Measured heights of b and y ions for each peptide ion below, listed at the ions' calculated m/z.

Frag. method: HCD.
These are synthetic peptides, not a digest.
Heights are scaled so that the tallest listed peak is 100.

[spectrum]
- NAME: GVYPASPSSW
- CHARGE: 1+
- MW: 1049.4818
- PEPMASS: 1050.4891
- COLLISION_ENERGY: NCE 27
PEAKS
157.097 / 1 [b2], 205.097 / 2 [y1], 292.129 / 9 [y2], 320.160 / 5 [b3], 379.161 / 2 [y3]
417.213 / 4 [b4], 476.214 / 78 [y4], 488.250 / 3 [b5], 563.246 / 28 [y5], 575.282 / 22 [b6]
672.335 / 2 [b7], 731.336 / 100 [y7], 759.367 / 3 [b8], 846.399 / 8 [b9], 894.399 / 37 [y8]

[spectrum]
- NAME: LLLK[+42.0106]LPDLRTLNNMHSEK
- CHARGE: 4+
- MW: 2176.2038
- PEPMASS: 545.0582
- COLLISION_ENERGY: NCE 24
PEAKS
147.113 / 1 [y1], 227.175 / 25 [b2], 340.259 / 2 [b3], 363.187 / 2 [y3], 448.235 / 45 [y11^3]
500.246 / 3 [y4], 510.365 / 5 [b4], 518.928 / 18 [y13^3], 556.623 / 15 [y14^3], 613.324 / 22 [y15^3]
623.449 / 5 [b5], 651.019 / 100 [y16^3], 671.848 / 17 [y11^2], 688.714 / 11 [y17^3], 729.362 / 2 [y12^2]
777.888 / 55 [y13^2], 834.430 / 32 [y14^2], 919.483 / 7 [y15^2]

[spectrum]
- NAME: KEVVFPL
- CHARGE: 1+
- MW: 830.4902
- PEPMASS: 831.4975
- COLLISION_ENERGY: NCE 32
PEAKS
229.155 / 40 [y2], 258.145 / 20 [b2], 357.213 / 35 [b3], 376.223 / 25 [y3], 456.282 / 38 [b4]
603.350 / 100 [b5], 700.403 / 3 [b6]

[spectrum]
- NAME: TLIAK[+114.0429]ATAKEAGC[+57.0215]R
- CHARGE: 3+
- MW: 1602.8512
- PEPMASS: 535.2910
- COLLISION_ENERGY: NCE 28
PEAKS
215.139 / 21 [b2], 328.223 / 3 [b3], 392.171 / 2 [y3], 446.719 / 1 [y8^2], 463.208 / 2 [y4]
482.237 / 3 [y9^2], 592.251 / 4 [y5], 603.306 / 14 [y10^2], 638.825 / 53 [y11^2], 695.367 / 100 [y12^2]
720.346 / 2 [y6], 751.909 / 4 [y13^2], 791.383 / 1 [y7], 892.431 / 3 [y8], 963.468 / 4 [y9]

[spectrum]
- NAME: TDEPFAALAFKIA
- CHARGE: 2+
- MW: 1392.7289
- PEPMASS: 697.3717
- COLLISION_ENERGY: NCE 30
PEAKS
203.139 / 18 [y2], 217.082 / 100 [b2], 331.234 / 25 [y3], 346.124 / 37 [b3], 443.177 / 5 [b4]
478.302 / 16 [y4], 524.813 / 26 [y10^2], 549.340 / 20 [y5], 590.246 / 5 [b5], 661.283 / 5 [b6]
662.424 / 15 [y6], 732.320 / 5 [b7], 733.461 / 16 [y7], 804.498 / 15 [y8], 845.404 / 6 [b8]
916.441 / 6 [b9], 951.566 / 9 [y9], 1048.619 / 35 [y10], 1063.510 / 5 [b10], 1177.662 / 5 [y11]

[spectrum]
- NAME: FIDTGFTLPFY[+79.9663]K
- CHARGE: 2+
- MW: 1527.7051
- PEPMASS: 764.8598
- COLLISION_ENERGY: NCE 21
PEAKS
147.113 / 8 [y1], 261.160 / 39 [b2], 376.187 / 11 [b3], 477.234 / 10 [b4], 634.264 / 100 [y4]
681.324 / 8 [b6], 747.348 / 49 [y5], 782.372 / 11 [b7], 848.395 / 29 [y6], 895.456 / 38 [b8]
995.464 / 26 [y7], 1052.485 / 34 [y8], 1153.533 / 22 [y9], 1268.560 / 76 [y10]

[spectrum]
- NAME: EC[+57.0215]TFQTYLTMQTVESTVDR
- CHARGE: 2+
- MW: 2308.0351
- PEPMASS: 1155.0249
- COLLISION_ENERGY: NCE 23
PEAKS
175.119 / 12 [y1], 290.146 / 13 [y2], 389.214 / 10 [y3], 391.128 / 9 [b3], 490.262 / 15 [y4]
538.197 / 8 [b4], 577.294 / 47 [y5], 706.337 / 71 [y6], 767.303 / 11 [b6], 805.405 / 27 [y7]
906.453 / 53 [y8], 930.366 / 32 [b7], 1034.511 / 82 [y9], 1043.450 / 42 [b8], 1144.498 / 11 [b9]
1165.552 / 67 [y10], 1266.599 / 100 [y11], 1379.683 / 52 [y12], 1542.747 / 27 [y13], 1603.713 / 8 [b13]
1643.795 / 13 [y14]

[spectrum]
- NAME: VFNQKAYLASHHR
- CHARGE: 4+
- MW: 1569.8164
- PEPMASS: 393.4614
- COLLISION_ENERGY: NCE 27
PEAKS
156.593 / 2 [y2^2], 175.119 / 25 [y1], 225.122 / 14 [y3^2], 247.144 / 7 [b2], 268.638 / 16 [y4^2]
295.156 / 4 [y7^3], 304.157 / 18 [y5^2], 312.178 / 29 [y2], 360.699 / 20 [y6^2], 361.533 / 1 [y9^3]
404.220 / 3 [y10^3], 442.230 / 66 [y7^2], 449.237 / 22 [y3], 477.749 / 29 [y8^2], 491.257 / 100 [y12^3]
536.269 / 50 [y4], 541.796 / 46 [y9^2], 605.826 / 11 [y10^2], 607.306 / 59 [y5], 662.847 / 15 [y11^2]
688.378 / 2 [b6], 720.390 / 20 [y6], 883.453 / 11 [y7], 954.490 / 13 [y8]

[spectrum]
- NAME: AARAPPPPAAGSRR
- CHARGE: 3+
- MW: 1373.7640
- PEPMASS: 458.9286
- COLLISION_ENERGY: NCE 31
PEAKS
143.081 / 2 [b2], 175.119 / 27 [y1], 234.140 / 96 [b5^2], 238.140 / 2 [y4^2], 273.659 / 3 [y5^2]
282.666 / 100 [b6^2], 299.183 / 7 [b3], 331.193 / 35 [b7^2], 357.704 / 7 [y7^2], 370.220 / 99 [b4]
379.719 / 9 [b8^2], 406.230 / 15 [y8^2], 415.238 / 7 [b9^2], 450.756 / 3 [b10^2], 454.757 / 16 [y9^2]
467.272 / 31 [b5], 475.274 / 14 [y4], 479.267 / 4 [b11^2], 503.283 / 29 [y10^2], 538.802 / 16 [y11^2]
546.311 / 17 [y5], 564.325 / 6 [b6], 600.833 / 23 [b13^2], 617.348 / 15 [y6], 714.401 / 57 [y7]
811.453 / 23 [y8], 908.506 / 3 [y9]

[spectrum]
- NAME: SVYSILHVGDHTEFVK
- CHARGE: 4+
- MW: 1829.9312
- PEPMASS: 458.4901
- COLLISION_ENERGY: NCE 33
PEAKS
147.113 / 51 [y1], 187.108 / 58 [b2], 197.128 / 1 [y3^2], 246.181 / 21 [y2], 350.171 / 3 [b3]
380.703 / 9 [y6^2], 390.196 / 11 [y10^3], 393.250 / 19 [y3], 427.891 / 10 [y11^3], 438.217 / 3 [y7^2]
465.586 / 9 [y12^3], 466.727 / 11 [y8^2], 494.596 / 16 [y13^3], 516.261 / 21 [y9^2], 536.277 / 7 [b10^2]
548.951 / 13 [y14^3], 562.282 / 5 [b15^3], 584.791 / 100 [y10^2], 604.807 / 11 [b11^2], 623.340 / 20 [y5]
641.333 / 53 [y11^2], 697.875 / 20 [y12^2], 741.391 / 46 [y13^2], 760.399 / 16 [y6], 822.923 / 1 [y14^2]
875.426 / 4 [y7], 932.447 / 52 [y8], 1031.516 / 39 [y9], 1168.575 / 10 [y10], 1281.659 / 2 [y11]

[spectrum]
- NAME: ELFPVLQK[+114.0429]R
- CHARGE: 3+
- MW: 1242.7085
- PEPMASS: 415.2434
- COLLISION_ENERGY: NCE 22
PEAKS
175.119 / 1 [y1], 243.134 / 4 [b2], 273.161 / 1 [y3^2], 329.703 / 6 [y4^2], 379.238 / 3 [y5^2]
390.202 / 1 [b3], 417.257 / 4 [y2], 427.764 / 100 [y6^2], 487.255 / 1 [b4], 501.298 / 27 [y7^2]
545.315 / 12 [y3], 586.324 / 3 [b5], 658.399 / 16 [y4], 757.468 / 4 [y5]

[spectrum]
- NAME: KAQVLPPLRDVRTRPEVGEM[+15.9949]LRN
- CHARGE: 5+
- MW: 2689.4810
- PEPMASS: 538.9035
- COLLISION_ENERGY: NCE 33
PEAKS
133.061 / 1 [y1], 200.139 / 3 [b2], 328.198 / 2 [b3], 427.266 / 3 [b4], 524.947 / 100 [y13^3]
540.350 / 4 [b5], 559.838 / 41 [b10^2], 685.369 / 1 [y17^3], 717.720 / 3 [y18^3], 788.437 / 1 [y20^3]